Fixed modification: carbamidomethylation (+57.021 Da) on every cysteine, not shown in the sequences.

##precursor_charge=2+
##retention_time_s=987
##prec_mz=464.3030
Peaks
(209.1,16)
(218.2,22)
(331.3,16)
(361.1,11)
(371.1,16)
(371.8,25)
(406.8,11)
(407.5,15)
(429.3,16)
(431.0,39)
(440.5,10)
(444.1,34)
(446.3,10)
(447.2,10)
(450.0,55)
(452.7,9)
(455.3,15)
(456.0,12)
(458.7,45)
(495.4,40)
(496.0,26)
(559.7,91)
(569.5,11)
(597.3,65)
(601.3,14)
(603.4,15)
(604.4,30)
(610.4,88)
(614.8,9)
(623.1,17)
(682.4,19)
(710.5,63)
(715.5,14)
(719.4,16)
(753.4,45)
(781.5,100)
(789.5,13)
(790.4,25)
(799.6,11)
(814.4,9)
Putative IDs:
  IVRVELAK - confident
Modified residues: none
Calculated monoisotopic mass: 926.5913 Da
Explained intensity: 27%
Bonds covered: 5 of 7
From protein: Large ribosomal subunit protein eL14 (rpl-14, Q9XVE9)
Location: 122-129
Taxon: Caenorhabditis elegans
Neutral mass: 926.591 Da
Order taken from the database: R3-E5
Fragment matches:
| m/z | ion |
|---|---|
| 218.2 | y(2) +AK |
| 331.3 | y(3) +L |
| 715.5 | y(6) +RVE |
| 814.4 | y(7) +V |
| 597.3 | b(5) |
| 710.5 | b(6) +L |
| 781.5 | b(7) +A |
| 455.3 | parent-H2O++ |

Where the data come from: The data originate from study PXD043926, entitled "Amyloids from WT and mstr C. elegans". Sample organism: Caenorhabditis elegans. Sample details: strain: N2; genotype: wild type; material: whole worms; time: young adult; extract: amyloid enrichment (water-recovered, NaCl-precipitated insoluble fraction). Protease: trypsin. Measured on Orbitrap Fusion Lumos (HCD). MS2 resolution: low (0.5 m/z tolerance).